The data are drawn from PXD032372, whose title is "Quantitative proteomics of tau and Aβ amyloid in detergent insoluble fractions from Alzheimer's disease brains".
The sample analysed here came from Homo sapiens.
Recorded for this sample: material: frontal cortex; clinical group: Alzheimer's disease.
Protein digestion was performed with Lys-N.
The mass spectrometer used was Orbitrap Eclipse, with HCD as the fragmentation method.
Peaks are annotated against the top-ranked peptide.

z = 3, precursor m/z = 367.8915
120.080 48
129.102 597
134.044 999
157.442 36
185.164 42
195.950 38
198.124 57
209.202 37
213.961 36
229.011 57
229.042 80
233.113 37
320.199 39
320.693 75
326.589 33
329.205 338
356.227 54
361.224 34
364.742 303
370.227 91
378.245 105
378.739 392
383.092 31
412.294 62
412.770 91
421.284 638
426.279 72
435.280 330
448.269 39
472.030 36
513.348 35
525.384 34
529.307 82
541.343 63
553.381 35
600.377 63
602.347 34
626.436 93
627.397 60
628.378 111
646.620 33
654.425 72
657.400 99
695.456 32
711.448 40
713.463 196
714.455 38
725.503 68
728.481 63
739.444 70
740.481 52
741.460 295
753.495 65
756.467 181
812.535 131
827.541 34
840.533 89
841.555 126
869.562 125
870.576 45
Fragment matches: 134.044 is y1, 378.739 is b7²⁺, 329.205 is b6²⁺, 435.280 is b8²⁺, 756.467 is b7, 841.555 is a8, 869.562 is b8, 657.400 is b6, 370.227 is b7-NH3²⁺, 320.693 is b6-NH3²⁺, 426.279 is b8-H2O²⁺, 739.444 is b7-NH3, 198.124 is b2-H2O, 320.199 is b6-H2O²⁺, 233.113 is y2
Peptide call: KSTLARVIVD (prob. 90%)
PTMs: none; Chemical formula: C48H88N14O15; Theoretical neutral mass: 1100.6554 Da; Share of listed intensity explained: 42%; From protein: 2',3'-cyclic-nucleotide 3'-phosphodiesterase (CNP, P09543); Position in protein: 63-72; Measured neutral mass: 1100.653 Da; Residues the ladder does not order: K1-R6